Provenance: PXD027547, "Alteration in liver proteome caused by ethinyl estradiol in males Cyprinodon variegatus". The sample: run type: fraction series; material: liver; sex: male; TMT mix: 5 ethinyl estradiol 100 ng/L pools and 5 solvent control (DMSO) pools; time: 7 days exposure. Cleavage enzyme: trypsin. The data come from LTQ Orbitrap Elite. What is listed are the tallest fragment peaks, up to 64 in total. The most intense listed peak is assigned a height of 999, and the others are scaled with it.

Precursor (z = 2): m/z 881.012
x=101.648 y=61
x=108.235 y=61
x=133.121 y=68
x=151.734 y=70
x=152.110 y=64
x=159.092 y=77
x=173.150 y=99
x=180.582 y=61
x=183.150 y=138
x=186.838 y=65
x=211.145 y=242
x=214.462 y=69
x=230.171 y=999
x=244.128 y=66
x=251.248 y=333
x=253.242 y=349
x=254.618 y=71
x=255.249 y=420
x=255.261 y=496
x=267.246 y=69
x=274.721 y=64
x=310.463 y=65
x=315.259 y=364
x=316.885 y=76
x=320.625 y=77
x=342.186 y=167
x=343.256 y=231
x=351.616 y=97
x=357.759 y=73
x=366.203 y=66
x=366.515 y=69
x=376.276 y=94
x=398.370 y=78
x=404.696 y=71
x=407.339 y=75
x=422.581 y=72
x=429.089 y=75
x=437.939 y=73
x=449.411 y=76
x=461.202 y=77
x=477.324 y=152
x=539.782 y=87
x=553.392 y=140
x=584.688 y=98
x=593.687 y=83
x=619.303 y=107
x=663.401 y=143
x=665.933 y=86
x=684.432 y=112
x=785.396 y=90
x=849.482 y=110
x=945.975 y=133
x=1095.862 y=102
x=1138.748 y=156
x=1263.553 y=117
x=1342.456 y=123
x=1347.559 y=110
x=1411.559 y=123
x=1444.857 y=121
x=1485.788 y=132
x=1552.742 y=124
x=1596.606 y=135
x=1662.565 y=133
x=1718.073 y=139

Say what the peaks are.
376.276 -> y1 +K[+229.1629], 477.324 -> y2 +T, 663.401 -> y3 +W, 849.482 -> y4 +W, 343.256 -> b1 +[+229.1629]-L, 553.392 -> b3 +PL, 684.432 -> b4 +M, 315.259 -> a1, 159.092 -> W immonium, 230.171 -> tag ion

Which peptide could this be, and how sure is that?
[+229.1629]-LPLMVEWWTK[+229.1629] (high, 99%)

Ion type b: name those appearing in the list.
b1, b3 and b4.